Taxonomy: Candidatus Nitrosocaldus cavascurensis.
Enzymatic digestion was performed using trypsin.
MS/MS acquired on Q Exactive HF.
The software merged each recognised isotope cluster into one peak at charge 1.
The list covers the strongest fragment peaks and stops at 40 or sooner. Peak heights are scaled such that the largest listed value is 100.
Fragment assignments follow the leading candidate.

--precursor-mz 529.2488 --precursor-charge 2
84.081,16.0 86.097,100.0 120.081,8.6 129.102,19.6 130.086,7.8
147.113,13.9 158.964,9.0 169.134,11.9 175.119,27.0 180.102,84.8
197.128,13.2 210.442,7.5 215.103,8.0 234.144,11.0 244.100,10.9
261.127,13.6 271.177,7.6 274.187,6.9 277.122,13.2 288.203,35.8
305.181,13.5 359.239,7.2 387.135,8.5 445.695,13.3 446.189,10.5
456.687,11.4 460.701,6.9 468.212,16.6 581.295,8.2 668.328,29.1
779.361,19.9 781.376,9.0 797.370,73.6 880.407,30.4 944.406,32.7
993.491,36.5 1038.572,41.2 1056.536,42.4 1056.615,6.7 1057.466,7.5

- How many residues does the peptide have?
  The peptide has 9 residues.

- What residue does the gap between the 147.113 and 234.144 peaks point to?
  Observed 87.031, residue mass 87.032, matched to serine (S).

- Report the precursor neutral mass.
  The m/z less the proton mass (1.00728), all multiplied by 2, is 1056.483 Da.

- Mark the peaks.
  imm K-17 (84.081) | imm L/I (86.097) | y1-18 (129.102) | y1-17 (130.086) | y1 (147.113) | b2-64 (197.128) | y2 (234.144) | b2 (261.127) | y3 (305.181) | y4 (468.212) | y5 (581.295) | y6 (668.328) | y7-18 (779.361) | y7 (797.370) | y8-64 (880.407) | y8 (944.406)

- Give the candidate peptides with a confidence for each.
  LM(+15.99)ESIM(+31.99)ASK [strong]

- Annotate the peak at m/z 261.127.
  Identity of m/z 261.127: b2 - the first 2 residues (LM), charge 1+.

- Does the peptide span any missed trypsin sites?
  Missed sites: 0.

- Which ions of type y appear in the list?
  y1, y2, y3, y4, y5, y6, y7 and y8.